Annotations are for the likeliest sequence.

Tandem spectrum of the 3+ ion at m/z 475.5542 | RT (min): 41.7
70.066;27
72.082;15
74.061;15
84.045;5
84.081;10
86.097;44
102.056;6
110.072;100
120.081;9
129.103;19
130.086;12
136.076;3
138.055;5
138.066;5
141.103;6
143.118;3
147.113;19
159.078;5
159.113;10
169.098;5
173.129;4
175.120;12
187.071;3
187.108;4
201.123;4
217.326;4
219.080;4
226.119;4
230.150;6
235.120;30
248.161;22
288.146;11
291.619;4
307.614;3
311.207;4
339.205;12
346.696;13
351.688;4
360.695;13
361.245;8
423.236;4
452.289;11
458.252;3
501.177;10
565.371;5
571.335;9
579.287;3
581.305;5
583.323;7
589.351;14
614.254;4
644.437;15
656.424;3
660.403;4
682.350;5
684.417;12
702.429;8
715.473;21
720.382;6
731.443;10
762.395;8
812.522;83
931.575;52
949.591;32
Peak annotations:
74.061 T immonium
84.045 E-H2O immonium
86.097 L/I immonium
102.056 E immonium
110.072 H immonium
120.081 F immonium
175.120 y1+
423.236 y3+
501.177 b4+
581.305 y5+
614.254 b5+
682.350 y6+
Proposed sequence: HTM[Oxidation]DLETGTFTR - 98%
PTMs: oxidation on M3
Chemical formula: C59H93N17O22S
Calculated monoisotopic mass: 1423.6402 Da
Explained intensity: 27%
Bond coverage: 6 of 11
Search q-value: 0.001
Protein: THO complex subunit 6 (THOC6, Q86W42)
Measured neutral mass: 1423.641 Da

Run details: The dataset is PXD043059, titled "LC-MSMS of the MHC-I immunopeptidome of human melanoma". Sample from Homo sapiens. Conditions of this sample: extract: MHC class I immunoprecipitated peptides. Sample preparation did not include digestion with a protease. Instrument for these spectra: orbitrap.